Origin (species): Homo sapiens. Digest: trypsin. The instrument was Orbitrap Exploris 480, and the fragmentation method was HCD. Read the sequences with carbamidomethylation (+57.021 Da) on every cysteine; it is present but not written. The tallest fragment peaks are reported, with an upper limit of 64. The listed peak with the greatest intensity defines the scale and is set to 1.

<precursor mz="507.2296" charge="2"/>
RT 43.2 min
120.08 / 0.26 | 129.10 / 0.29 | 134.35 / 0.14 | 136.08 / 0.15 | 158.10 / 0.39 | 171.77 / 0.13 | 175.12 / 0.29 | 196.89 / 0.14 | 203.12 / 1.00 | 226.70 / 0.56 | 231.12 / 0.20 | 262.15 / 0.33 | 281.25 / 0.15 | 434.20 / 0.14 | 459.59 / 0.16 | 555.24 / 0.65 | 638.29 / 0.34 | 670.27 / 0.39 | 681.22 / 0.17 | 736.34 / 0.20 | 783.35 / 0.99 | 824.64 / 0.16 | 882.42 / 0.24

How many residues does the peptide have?
It contains 8 residues.

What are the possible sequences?
MVLDCGYR
P(correct): 99%

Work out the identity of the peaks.
| m/z | ion |
|---|---|
| 203.12 | a2+ |
| 783.35 | y6+ |
| 555.24 | y4+ |
| 670.27 | y5+ |
| 175.12 | y1+ |
| 882.42 | y7+ |
| 231.12 | b2+ |
| 136.08 | imm(Y) |

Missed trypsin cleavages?
Missed cleavages: none.

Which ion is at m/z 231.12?
m/z 231.12 is assigned as b2+, that is, the first 2 residues (MV), charge 1+.